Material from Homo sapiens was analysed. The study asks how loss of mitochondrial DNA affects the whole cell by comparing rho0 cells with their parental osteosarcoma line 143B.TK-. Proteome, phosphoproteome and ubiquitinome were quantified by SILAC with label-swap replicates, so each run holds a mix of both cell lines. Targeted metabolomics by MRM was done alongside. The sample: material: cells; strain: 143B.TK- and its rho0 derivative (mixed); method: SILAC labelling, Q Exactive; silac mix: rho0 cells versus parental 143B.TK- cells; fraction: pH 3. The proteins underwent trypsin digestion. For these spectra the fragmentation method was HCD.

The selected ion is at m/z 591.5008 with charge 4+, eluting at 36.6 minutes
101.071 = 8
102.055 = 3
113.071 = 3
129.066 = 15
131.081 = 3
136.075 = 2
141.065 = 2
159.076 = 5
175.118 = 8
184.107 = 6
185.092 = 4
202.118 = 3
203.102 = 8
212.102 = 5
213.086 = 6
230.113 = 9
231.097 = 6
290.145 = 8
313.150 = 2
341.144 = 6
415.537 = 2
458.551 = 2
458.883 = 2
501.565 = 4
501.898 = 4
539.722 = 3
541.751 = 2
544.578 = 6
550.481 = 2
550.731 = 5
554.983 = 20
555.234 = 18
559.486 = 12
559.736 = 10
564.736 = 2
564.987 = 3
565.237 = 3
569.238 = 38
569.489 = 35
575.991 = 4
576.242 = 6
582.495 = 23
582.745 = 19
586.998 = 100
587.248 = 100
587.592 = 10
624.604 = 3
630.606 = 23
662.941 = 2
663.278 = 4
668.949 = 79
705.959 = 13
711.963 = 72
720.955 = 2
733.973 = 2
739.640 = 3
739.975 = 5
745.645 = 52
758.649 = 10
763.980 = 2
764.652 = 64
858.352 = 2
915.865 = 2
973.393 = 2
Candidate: AGTEDEEEEEEGRRETPEDR [0.99]
Mods: none
Formula: C91H143N29O45
Calculated monoisotopic mass: 2361.9793 Da
Cleavages seen: 12 of 19
From protein: Proteasome assembly chaperone 1 (PSMG1, O95456)
Order not fixed by the main ion series: E11-E18
Peak annotations: {"101.071": "a2", "102.055": "imm(E)", "129.066": "b2", "131.081": "internal GT-CO", "141.065": "internal GT-H2O", "159.076": "internal GT", "175.118": "y1", "202.118": "a3", "203.102": "internal TE-CO", "212.102": "b3-H2O", "213.086": "internal TE-H2O", "230.113": "b3", "231.097": "internal TE", "290.145": "y2", "341.144": "b4-H2O", "415.537": "y10³⁺", "458.551": "y11³⁺", "458.883": "y11³⁺ iso1", "501.565": "y12³⁺", "501.898": "y12³⁺ iso1", "544.578": "y13³⁺", "559.486": "y18⁴⁺", "559.736": "y18⁴⁺ iso1", "586.998": "prec-H2O⁴⁺", "587.248": "prec-NH3⁴⁺", "587.592": "y14³⁺", "630.606": "y15³⁺", "668.949": "y16³⁺", "711.963": "y17³⁺", "745.645": "y18³⁺", "764.652": "y19³⁺", "915.865": "b16-NH3²⁺"}